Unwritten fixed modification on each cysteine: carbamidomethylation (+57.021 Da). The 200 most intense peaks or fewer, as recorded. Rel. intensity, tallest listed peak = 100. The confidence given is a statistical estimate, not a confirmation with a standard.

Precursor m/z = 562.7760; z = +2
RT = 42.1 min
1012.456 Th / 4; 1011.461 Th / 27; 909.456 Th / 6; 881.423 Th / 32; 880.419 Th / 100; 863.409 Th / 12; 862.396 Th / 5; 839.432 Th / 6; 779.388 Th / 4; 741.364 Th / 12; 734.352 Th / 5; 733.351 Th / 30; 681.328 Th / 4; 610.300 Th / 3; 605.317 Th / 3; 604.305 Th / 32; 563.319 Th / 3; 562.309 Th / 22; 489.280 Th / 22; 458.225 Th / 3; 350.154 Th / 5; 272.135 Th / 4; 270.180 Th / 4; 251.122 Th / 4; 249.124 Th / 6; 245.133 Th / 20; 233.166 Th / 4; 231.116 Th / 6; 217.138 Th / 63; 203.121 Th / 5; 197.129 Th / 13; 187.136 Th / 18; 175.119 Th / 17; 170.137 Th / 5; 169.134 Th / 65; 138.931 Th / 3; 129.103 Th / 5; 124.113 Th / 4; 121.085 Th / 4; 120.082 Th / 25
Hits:
* IMFEDTVNR (99%)
Mods: none
Molecular formula: C48H77N13O16S
Bond coverage: 6 of 8
Taxon: Brucella abortus
Termini: one end was not made by the enzyme
Residues whose order the peaks leave open: T6-N8
Peak labels:
  120.082 immonium F
  121.085 immonium F M+1
  175.119 y(1)
  217.138 a(2)
  245.133 b(2)
  272.135 y(2)-NH3
  489.280 y(4)
  604.305 y(5)
  733.351 y(6)
  734.352 y(6) M+1
  880.419 y(7)
  881.423 y(7) M+1
  1011.461 y(8)
  1012.456 y(8) M+1

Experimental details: Taxon: Brucella abortus. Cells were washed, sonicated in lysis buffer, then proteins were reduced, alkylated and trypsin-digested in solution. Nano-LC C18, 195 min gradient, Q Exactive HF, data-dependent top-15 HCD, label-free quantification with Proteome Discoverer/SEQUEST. The digestion used trypsin.